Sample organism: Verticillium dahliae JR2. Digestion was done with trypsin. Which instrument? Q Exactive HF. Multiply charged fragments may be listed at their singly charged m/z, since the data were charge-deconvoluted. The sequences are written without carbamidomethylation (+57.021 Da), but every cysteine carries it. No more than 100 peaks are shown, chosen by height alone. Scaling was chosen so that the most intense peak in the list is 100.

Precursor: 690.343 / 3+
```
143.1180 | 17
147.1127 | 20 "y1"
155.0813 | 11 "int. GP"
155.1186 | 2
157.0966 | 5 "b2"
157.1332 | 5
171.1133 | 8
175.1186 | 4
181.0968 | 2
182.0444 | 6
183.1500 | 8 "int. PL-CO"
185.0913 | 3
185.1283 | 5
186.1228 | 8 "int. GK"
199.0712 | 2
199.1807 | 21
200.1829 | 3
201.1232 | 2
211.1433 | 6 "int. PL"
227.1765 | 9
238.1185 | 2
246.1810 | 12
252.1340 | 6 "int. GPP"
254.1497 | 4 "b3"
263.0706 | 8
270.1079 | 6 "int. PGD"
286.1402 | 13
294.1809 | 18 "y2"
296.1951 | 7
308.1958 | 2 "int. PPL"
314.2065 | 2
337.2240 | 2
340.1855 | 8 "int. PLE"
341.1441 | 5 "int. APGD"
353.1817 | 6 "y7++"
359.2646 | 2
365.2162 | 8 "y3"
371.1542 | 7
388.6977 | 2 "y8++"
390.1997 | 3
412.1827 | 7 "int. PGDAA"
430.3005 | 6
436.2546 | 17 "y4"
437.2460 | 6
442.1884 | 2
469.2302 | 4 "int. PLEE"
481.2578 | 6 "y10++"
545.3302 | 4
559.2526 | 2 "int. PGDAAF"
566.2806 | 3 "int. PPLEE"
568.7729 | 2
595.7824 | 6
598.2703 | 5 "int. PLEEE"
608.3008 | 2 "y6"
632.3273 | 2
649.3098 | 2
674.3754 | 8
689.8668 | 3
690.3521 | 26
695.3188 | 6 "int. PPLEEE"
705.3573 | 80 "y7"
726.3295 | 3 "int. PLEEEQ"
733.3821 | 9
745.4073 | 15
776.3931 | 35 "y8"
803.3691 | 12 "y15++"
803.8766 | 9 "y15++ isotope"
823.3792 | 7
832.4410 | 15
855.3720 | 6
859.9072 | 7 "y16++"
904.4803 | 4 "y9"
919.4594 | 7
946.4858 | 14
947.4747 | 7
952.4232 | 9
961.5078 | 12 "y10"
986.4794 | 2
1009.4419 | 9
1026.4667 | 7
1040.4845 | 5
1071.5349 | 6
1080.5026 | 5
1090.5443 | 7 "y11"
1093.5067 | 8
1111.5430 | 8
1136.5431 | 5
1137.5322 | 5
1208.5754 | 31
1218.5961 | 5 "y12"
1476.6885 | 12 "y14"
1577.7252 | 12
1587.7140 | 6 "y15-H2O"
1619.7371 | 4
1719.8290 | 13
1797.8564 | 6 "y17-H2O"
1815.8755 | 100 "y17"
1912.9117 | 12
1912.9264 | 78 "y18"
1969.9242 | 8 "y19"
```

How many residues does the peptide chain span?
Length: 20 residues.

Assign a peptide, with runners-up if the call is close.
VGPPLEEEQEGKAPGDAAFK
Posterior probability: 0.99

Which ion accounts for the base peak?
You are looking at y17 at m/z 1815.8755, which corresponds to the last 17 residues (PLEEEQEGKAPGDAAFK), charge 1+.